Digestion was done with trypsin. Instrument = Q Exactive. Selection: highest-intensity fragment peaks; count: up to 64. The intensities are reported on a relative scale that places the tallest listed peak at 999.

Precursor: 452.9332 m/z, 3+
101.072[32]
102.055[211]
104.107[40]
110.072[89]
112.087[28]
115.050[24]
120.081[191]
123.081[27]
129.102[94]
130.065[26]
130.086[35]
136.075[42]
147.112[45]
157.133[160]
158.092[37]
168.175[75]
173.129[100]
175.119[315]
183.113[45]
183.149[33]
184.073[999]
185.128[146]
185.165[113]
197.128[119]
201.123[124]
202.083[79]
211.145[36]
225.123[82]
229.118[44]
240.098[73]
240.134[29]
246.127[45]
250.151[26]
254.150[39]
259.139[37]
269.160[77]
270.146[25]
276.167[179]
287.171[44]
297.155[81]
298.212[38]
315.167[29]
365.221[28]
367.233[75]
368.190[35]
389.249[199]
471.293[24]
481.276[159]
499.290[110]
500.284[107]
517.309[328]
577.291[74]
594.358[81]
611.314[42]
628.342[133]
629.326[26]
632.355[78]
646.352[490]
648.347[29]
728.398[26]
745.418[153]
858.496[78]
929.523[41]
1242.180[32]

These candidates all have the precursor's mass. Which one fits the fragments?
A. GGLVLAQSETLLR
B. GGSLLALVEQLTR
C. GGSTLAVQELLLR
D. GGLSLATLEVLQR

B: GGSLLALVEQLTR. Series b and y, matched ions: 2 for A, 11 for B, 4 for C and 6 for D.

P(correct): 99%
Peak assignments: 175.119 is y1 +R, 276.167 is y2 +T, 389.249 is y3 +L, 517.309 is y4 +Q, 646.352 is y5 +E, 745.418 is y6 +V, 858.496 is y7 +L, 115.050 is b2 +GG, 202.083 is b3 +S, 315.167 is b4 +L, 499.290 is b6 +LA, 158.092 is y1-NH3, 259.139 is y2-NH3, 500.284 is y4-NH3, 250.151 is y4-H2O²⁺, 628.342 is y5-H2O, 629.326 is y5-NH3, 728.398 is y6-NH3, 184.073 is b3-H2O, 297.155 is b4-H2O, 481.276 is b6-H2O, 594.358 is b7-H2O, 287.171 is a4, 471.293 is a6, 157.133 is int. LA-CO, 173.129 is int. SL-CO, 183.113 is int. SL-H2O, 185.128 is int. LA, 201.123 is int. SL, 229.118 is int. VE, 298.212 is int. LLA, 101.072 is imm(Q), 102.055 is imm(E), 112.087 is imm(R-NH3)